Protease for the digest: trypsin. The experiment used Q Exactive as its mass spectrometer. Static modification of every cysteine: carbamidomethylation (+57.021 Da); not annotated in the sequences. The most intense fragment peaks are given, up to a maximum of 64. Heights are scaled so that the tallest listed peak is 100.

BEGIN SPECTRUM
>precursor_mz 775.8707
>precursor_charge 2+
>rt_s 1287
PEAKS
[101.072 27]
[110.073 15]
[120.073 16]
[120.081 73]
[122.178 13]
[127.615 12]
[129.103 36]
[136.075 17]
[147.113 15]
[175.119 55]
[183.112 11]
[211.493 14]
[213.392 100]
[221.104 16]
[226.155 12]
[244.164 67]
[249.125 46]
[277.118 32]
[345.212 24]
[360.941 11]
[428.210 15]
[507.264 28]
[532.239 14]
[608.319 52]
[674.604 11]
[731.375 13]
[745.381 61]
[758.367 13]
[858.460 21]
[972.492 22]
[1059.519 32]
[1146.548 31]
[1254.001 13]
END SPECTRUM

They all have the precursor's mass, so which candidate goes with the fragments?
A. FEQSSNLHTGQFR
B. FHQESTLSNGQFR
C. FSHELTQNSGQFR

Answer: A
The number of matched b and y ions is 9 for A, 2 for B and 2 for C.

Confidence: 99%
Fragment matches: 101.072 [immonium Q], 110.073 [immonium H], 120.081 [immonium F], 175.119 [y1], 249.125 [a2], 277.118 [b2], 507.264 [y4], 608.319 [y5], 745.381 [y6], 858.460 [y7], 972.492 [y8], 1059.519 [y9], 1146.548 [y10]